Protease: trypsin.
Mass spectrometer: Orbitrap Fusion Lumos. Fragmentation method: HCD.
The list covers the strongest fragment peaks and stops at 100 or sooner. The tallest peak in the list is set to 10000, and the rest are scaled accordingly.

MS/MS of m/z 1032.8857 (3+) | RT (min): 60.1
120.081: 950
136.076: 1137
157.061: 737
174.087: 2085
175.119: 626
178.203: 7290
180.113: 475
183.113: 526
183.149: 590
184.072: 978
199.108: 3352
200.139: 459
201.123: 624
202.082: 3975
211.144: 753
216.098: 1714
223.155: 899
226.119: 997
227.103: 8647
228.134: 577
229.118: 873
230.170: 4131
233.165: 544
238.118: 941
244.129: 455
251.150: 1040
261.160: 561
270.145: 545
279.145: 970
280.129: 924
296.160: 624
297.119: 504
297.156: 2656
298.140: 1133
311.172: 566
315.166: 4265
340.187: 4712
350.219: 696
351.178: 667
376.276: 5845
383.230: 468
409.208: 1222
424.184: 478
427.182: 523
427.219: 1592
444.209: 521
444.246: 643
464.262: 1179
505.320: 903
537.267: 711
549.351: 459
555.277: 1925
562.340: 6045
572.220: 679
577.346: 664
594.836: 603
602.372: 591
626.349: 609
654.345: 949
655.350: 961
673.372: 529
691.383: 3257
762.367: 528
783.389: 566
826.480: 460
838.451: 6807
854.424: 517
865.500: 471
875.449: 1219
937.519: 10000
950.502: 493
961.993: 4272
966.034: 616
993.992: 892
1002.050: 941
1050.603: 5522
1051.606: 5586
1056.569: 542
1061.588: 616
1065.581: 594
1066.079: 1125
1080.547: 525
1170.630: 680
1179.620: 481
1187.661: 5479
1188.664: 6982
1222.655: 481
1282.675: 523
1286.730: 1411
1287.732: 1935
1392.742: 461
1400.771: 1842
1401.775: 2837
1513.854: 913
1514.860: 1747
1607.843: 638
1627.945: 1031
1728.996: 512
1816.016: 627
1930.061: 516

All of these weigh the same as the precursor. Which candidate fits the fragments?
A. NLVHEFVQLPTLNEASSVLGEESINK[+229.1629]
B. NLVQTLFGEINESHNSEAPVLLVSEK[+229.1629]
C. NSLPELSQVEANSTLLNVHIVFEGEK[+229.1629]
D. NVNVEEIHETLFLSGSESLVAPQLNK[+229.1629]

NSLPELSQVEANSTLLNVHIVFEGEK[+229.1629] (C). In terms of matched b and y ions, the counts are 5 for A, 5 for B, 14 for C and 1 for D.

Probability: 0.98
Peak labels: 376.276 is y(1), 505.320 is y(2), 562.340 is y(3), 691.383 is y(4), 838.451 is y(5), 937.519 is y(6), 1050.603 is y(7), 1187.661 is y(8), 1286.730 is y(9), 1400.771 is y(10), 1513.854 is y(11), 202.082 is b(2), 315.166 is b(3), 654.345 is b(6), 673.372 is y(4)-H2O, 1170.630 is y(8)-NH3, 1056.569 is y(17)-NH3^2, 184.072 is b(2)-H2O, 297.156 is b(3)-H2O, 298.140 is b(3)-NH3, 950.502 is b(9)-H2O, 174.087 is a(2), 626.349 is a(6), 183.113 is int. SL-H2O, 183.149 is int. LP-CO, 199.108 is int. PE-CO, 200.139 is int. QV-CO, 201.123 is int. SL, 211.144 is int. LP, 216.098 is int. SQ, 223.155 is int. HI-CO, 227.103 is int. PE, 228.134 is int. QV, 229.118 is int. VE, 251.150 is int. HI, 340.187 is int. LPE, 350.219 is int. VHI, 351.178 is int. NVH, 427.219 is int. SLPE, 444.209 is int. SQVE, 464.262 is int. LNVH, 555.277 is int. PELSQ, 120.081 is imm(F), 230.170 is cleaved tag, 1051.606 is y(7) iso1, 1188.664 is y(8) iso1, 1287.732 is y(9) iso1, 1401.775 is y(10) iso1